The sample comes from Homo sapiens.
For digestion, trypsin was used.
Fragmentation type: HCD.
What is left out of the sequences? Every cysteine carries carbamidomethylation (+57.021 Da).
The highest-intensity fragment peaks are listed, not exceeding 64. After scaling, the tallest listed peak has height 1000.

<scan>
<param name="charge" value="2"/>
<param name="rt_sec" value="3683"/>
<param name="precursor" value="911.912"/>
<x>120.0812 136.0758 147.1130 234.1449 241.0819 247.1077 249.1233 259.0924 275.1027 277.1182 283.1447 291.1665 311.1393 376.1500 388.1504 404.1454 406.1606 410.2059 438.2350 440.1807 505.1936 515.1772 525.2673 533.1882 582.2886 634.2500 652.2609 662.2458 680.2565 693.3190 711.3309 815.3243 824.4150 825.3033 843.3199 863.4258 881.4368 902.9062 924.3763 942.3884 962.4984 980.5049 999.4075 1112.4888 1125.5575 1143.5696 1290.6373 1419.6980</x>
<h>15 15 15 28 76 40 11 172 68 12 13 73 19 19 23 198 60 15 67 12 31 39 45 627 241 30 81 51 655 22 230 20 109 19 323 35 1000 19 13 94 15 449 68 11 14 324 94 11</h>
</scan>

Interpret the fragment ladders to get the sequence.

Precursor at m/z 911.912 and 2+, hence neutral mass 1821.809 Da.

Take water plus a proton (19.018) as the start and read the y series from the C-terminus:
y1 147.1130: +128.0952 = K
y2 234.1449: +87.0319 = S
y3 291.1665: +57.0216 = G
y4 438.2350: +147.0685 = F
y5 525.2673: +87.0323 = S
y6 582.2886: +57.0213 = G
y7 711.3309: +129.0423 = E
y8 824.4150: +113.0841 = L/I
y9 881.4368: +57.0218 = G
y10 980.5049: +99.0681 = V
y11 1143.5696: +163.0647 = Y
y12 1290.6373: +147.0677 = F
Interval from the last y ion to the full peptide (MH+): 532.18 = residues left unassigned

b ions read from the N-terminal end; the starting point is a proton (1.007):
b(n) 275.1027: +274.0954 = residues left unassigned
b(n) 404.1454: +129.0427 = E
b(n) 533.1882: +129.0428 = E
b(n) 680.2565: +147.0683 = F
b(n) 843.3199: +163.0634 = Y
b(n) 942.3884: +99.0685 = V
b(n) 999.4075: +57.0191 = G
b(n) 1112.4888: +113.0813 = L/I

Partial sequence: [274.0954]EEFYVGLEGSFGSK. I and L are not distinguished.

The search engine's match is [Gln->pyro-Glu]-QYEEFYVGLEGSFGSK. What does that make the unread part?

Gap 274.0954 -> [Gln->pyro-Glu]-QY (274.095)
The peptide's calculated mass is 1821.810 Da.

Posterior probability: 99%
Identified fragments:
mz,ion
881.44,y9
680.26,b5
533.19,b4
980.50,y10
1143.57,y11
843.32,b6
582.29,y6
711.33,y7
404.15,b3
259.09,EE internal
824.42,y8
1290.64,y12
942.39,b7
652.26,a5
241.08,EE-H2O internal
291.17,y3
999.41,b8
275.10,b2
438.24,y4
406.16,EEF internal
662.25,b5-H2O
525.27,y5
247.11,a2
515.18,b4-H2O
863.43,y9-H2O
505.19,a4
234.14,y2
388.15,EEF-H2O internal
693.32,y7-H2O
815.32,a6
376.15,a3
311.14,FY internal
902.91,prec-H2O++
825.30,b6-H2O
410.21,FYV internal
962.50,y10-H2O
147.11,y1
120.08,F immonium
136.08,Y immonium
1125.56,y11-H2O
283.14,FY-CO internal
924.38,b7-H2O
440.18,EFY internal
277.12,EF internal
249.12,EF-CO internal
1112.49,b9